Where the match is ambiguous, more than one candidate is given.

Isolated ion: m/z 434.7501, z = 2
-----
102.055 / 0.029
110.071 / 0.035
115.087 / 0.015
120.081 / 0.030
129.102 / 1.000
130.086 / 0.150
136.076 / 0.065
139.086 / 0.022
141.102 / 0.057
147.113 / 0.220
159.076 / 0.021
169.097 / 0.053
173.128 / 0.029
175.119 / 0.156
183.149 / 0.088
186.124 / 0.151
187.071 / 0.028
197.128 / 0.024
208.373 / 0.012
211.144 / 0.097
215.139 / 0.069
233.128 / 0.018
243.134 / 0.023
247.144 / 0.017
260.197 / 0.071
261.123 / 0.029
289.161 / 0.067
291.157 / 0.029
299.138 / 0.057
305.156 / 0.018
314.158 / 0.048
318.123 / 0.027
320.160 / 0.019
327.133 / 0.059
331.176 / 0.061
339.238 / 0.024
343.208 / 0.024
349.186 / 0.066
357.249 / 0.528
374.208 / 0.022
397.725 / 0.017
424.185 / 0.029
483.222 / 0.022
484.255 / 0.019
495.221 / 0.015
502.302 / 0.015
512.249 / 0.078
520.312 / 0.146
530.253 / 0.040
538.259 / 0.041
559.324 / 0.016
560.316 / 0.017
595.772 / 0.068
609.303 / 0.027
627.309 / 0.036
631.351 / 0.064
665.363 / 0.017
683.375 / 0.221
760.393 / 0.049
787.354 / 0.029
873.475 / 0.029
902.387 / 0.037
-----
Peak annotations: 147.113 [y1], 260.197 [y2], 357.249 [y3], 520.312 [y4], 683.375 [y5], 186.124 [b2], 349.186 [b3], 512.249 [b4], 609.303 [b5], 305.156 [b5²⁺], 129.102 [y1-H2O], 130.086 [y1-NH3], 339.238 [y3-H2O], 502.302 [y4-H2O], 397.725 [y6-NH3²⁺], 169.097 [b2-NH3], 331.176 [b3-H2O], 495.221 [b4-NH3], 484.255 [a4], 183.149 [int PL-CO], 211.144 [int PL], 233.128 [int YP-CO], 261.123 [int YP], 299.138 [int YY-CO], 327.133 [int YY], 374.208 [int YPL], 424.185 [int YYP], 136.076 [imm(Y)]
Rank 1: GKYYPLK, 99%
Precursor error: +0.2 ppm
Intensity explained: 73%
Backbone bonds with an ion: 5 of 6
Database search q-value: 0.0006
Protein: Creatine kinase M-type (CKM, P06732)
Taxon: Homo sapiens
Neutral mass: 867.486 Da

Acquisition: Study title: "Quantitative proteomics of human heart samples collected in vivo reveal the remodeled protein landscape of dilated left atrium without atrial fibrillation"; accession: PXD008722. The sample material stems from Homo sapiens. Sample details: material: right atrium biopsy; clinical group: mitral valve regurgitation; fraction: 5. The peptides come from proteins digested with trypsin. MS/MS on Q Exactive, fragmentation by HCD.